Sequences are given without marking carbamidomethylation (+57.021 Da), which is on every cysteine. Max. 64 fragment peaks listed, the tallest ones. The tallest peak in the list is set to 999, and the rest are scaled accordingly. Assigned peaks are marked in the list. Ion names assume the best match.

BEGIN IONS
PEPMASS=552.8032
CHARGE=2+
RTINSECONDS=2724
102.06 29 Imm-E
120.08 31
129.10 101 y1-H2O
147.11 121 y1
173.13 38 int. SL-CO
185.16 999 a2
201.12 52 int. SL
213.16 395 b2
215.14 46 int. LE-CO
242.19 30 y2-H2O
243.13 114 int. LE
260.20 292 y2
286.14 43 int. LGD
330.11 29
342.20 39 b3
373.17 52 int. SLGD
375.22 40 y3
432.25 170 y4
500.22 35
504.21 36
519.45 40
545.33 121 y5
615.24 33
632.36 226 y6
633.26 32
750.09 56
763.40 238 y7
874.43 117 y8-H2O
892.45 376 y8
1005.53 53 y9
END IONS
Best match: VLEMSLGDLK
How sure: 99%
Could also be: none
Formula: C48H85N11O16S; Monoisotopic mass: 1103.5896 Da; Mass error: +2.0 ppm; Cleavages seen: 9 of 9

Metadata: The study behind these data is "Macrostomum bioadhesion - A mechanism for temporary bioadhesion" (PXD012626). Species sampled: Macrostomum lignano. The sample: strain: DV1; material: tail tissue; extract: deglycosylated. Enzymatic digestion was performed using trypsin. The spectra come from Q Exactive, and fragmentation was by HCD.